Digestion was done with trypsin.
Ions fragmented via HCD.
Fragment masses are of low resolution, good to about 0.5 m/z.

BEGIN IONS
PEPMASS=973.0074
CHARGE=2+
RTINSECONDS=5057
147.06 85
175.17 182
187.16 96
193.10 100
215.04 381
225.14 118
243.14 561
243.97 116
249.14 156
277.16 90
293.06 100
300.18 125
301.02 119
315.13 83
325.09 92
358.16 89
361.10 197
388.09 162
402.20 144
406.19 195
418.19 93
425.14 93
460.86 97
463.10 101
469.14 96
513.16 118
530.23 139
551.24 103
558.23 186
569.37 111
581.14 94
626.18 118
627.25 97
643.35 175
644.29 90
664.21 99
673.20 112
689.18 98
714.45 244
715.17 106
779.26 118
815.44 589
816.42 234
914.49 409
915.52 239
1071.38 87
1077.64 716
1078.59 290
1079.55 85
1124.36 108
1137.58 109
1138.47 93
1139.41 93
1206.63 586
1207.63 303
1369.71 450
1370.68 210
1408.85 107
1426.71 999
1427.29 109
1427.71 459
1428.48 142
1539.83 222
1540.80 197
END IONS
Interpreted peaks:
- y12, 1426.71
- y9, 1077.64
- y7, 815.44
- y10, 1206.63
- b2, 243.14
- y11, 1369.71
- y8, 914.49
- a2, 215.04
- y10 isotope, 1207.63
- y9 isotope, 1078.59
- y6, 714.45
- y8 isotope, 915.52
- y7 isotope, 816.42
- y13, 1539.83
- y11 isotope, 1370.68
- y13 isotope, 1540.80
- b3, 406.19
- b5-H2O, 558.23
- y1, 175.17
- y5, 643.35
- b3-H2O, 388.09
- y3, 402.20
- y4, 530.23
- b2-H2O, 225.14
- y5 isotope, 644.29
Proposed peptide: ELYLGYEYVTALQNLR (99%)
PTMs: none | Chemical formula: C90H137N21O27 | Calculated mass: 1943.9993 Da | Precursor mass error: +0.5 ppm | Share of listed intensity explained: 64% | Cleavage: one end was not made by the enzyme